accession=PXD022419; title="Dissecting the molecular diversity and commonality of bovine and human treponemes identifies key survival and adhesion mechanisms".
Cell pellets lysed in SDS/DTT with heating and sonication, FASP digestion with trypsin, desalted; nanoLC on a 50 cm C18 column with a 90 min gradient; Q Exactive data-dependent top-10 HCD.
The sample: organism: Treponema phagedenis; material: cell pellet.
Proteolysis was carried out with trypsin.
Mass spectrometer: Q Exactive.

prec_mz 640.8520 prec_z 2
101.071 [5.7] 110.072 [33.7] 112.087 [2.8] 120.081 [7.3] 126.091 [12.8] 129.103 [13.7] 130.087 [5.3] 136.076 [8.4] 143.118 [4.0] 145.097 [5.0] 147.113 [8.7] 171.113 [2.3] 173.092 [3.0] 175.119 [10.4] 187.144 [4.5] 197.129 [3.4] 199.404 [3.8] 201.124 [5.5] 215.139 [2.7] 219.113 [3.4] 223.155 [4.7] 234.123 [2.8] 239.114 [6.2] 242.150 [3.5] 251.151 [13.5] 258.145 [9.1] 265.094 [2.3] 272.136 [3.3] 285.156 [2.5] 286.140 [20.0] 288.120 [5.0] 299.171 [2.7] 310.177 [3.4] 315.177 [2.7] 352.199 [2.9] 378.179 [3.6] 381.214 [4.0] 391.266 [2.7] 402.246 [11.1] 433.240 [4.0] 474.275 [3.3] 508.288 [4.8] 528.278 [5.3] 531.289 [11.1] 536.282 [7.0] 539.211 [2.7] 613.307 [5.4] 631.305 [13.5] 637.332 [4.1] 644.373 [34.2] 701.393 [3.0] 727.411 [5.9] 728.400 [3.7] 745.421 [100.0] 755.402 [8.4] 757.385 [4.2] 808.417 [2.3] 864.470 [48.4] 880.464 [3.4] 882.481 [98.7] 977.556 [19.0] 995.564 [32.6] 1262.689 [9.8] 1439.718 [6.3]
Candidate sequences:
  DGILHTIEINR 99%
PTMs: none; Formula: C55H93N17O18; Precursor error: +0.8 ppm; Cleavages seen: 7 of 10; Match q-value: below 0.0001; Precursor neutral mass: 1279.689 Da; Residues whose order the peaks leave open: D1-I3, I9-N10
Assignments:
  110.072 imm. H
  112.087 imm. R-NH3
  143.118 internal GI-CO
  171.113 internal GI
  175.119 y1
  187.144 internal TI-CO
  197.129 internal TI-H2O
  215.139 internal TI
  223.155 internal LH-CO
  239.114 internal HT
  251.151 internal LH
  258.145 a3
  272.136 y2-NH3
  286.140 b3
  352.199 internal LHT
  381.214 b4-H2O
  402.246 y3
  508.288 a5
  531.289 y4
  536.282 b5
  637.332 b6
  644.373 y5
  727.411 y6-H2O
  728.400 y6-NH3
  745.421 y6
  864.470 y7-H2O
  882.481 y7
  977.556 y8-H2O
  995.564 y8